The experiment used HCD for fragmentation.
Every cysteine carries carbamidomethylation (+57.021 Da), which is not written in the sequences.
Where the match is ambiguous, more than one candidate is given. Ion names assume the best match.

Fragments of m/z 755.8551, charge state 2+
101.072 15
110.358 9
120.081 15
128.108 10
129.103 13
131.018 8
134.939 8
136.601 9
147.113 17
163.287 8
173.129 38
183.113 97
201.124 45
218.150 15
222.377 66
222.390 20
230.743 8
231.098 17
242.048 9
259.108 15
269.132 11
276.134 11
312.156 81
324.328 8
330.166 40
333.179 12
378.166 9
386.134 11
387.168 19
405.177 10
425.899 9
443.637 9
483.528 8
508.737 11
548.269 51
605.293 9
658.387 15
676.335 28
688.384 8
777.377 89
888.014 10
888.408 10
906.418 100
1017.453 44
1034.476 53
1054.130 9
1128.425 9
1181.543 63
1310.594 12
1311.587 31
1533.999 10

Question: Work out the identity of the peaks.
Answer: 147.113: y1, 218.150: y2, 333.179: y3, 548.269: y5, 676.335: y6, 777.377: y7, 906.418: y8, 1034.476: y9, 1181.543: y10, 1310.594: y11, 201.124: b2, 330.166: b3, 605.293: b5, 129.103: y1-H2O, 888.408: y8-H2O, 1017.453: y9-NH3, 508.737: y9-H2O²⁺, 183.113: b2-H2O, 312.156: b3-H2O, 173.129: a2, 231.098: internal TE, 276.134: internal FQ, 378.166: internal TEF, 387.168: internal EFQ-H2O, 405.177: internal EFQ, 101.072: immonium Q, 120.081: immonium F

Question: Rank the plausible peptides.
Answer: VTEFQETQSQDAK
P(correct): 0.99